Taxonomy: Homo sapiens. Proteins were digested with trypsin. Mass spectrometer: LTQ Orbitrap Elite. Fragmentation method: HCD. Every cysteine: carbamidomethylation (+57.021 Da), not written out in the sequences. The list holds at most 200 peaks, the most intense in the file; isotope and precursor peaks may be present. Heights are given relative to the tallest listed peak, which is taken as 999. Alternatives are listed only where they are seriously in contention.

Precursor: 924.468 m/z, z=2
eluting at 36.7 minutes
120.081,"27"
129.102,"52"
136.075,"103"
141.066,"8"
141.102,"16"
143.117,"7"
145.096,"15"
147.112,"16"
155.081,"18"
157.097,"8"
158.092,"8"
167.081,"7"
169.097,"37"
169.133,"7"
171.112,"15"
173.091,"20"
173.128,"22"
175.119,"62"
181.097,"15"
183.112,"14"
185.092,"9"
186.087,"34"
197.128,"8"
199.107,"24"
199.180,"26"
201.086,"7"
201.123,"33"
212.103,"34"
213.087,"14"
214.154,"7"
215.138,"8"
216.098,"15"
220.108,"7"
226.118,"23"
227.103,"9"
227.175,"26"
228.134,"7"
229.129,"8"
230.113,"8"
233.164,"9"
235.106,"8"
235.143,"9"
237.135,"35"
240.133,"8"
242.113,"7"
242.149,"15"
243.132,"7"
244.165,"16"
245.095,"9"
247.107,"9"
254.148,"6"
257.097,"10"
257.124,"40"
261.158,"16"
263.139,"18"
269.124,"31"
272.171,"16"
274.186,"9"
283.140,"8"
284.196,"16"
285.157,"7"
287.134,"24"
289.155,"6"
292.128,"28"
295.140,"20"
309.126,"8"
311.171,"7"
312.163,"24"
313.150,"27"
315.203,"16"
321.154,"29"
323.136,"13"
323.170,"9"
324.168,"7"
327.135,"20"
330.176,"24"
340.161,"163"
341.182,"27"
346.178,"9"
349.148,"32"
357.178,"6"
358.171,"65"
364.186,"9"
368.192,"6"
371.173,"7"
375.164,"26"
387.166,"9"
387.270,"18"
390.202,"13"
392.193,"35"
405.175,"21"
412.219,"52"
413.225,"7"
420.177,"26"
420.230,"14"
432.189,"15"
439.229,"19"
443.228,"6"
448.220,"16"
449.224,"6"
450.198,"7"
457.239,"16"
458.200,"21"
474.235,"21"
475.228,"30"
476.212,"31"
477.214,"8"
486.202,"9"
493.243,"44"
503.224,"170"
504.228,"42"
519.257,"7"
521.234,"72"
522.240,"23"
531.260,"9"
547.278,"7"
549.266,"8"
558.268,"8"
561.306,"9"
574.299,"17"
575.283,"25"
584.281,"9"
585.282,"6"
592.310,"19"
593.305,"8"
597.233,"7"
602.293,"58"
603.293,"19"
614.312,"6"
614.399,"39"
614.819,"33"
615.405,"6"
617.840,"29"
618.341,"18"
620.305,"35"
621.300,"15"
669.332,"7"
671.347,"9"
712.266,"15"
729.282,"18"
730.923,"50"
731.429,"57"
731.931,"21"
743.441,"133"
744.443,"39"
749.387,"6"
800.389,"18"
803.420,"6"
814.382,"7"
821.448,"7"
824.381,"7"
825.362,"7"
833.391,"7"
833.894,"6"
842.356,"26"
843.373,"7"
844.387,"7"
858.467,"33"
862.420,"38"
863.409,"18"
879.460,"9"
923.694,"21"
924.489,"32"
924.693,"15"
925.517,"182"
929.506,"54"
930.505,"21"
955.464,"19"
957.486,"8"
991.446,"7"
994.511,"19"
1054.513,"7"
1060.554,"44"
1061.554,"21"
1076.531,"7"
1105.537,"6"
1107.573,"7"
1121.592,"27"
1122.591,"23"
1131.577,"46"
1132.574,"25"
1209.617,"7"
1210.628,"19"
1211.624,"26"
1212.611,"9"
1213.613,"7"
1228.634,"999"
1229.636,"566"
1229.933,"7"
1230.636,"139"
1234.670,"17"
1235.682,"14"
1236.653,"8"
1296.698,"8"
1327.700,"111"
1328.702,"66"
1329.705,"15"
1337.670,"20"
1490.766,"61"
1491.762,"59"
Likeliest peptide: TAGGAYVPAMADENIIVR - confident
Modified residues: none
Elemental formula: C80H130N22O26S
Intensity explained: 63%
Bonds covered: 14 of 17
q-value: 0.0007
Source protein: Methylcrotonoyl-CoA carboxylase beta chain, mitochondrial (MCCC2, Q9HCC0)
Species: Homo sapiens
Measured neutral mass: 1846.921 Da
Stretches of unproven order: T1-A2, A9-M10, N14-I15
Marked peaks: immonium Y 136.075, int(PA-28) 141.102, a2 145.096, b2-18 155.081, y1-17 158.092, int(PA) 169.097, int(VP-28) 169.133, b2 173.091, y1 175.119, int(AGG) 186.087, int(VP) 197.128, int(II-28) 199.180, b3-18 212.103, int(II) 227.175, int(NI) 228.134, b3 230.113, int(AY) 235.106, int(YV-28) 235.143, int(AGGA) 257.124, int(YV) 263.139, b4-18 269.124, y2 274.186, b4 287.134, int(GAY) 292.128, a5 330.176, b5-18 340.161, int(GGAY) 349.148, int(ENI) 357.178, b5 358.171, int(PAMA) 371.173, y3 387.270, int(PAMAD) 486.202, a6 493.243, b6-18 503.224, b6-18 iso1 504.228, b6 521.234, b6 iso1 522.240, a7 592.310, b7-18 602.293, b7-18 iso1 603.293, y5 614.399, y11^2 614.819, y5 iso1 615.405, b7 620.305, y6 743.441, y6 iso1 744.443, y7 858.467, y8 929.506, y8 iso1 930.505, y10 1131.577, y10 iso1 1132.574, y11-18 1210.628, y11-18 iso1 1211.624, y11 1228.634, y11 iso1 1229.636, y11 iso2 1230.636, y12 1327.700, y12 iso1 1328.702, y12 iso2 1329.705, y13 1490.766, y13 iso1 1491.762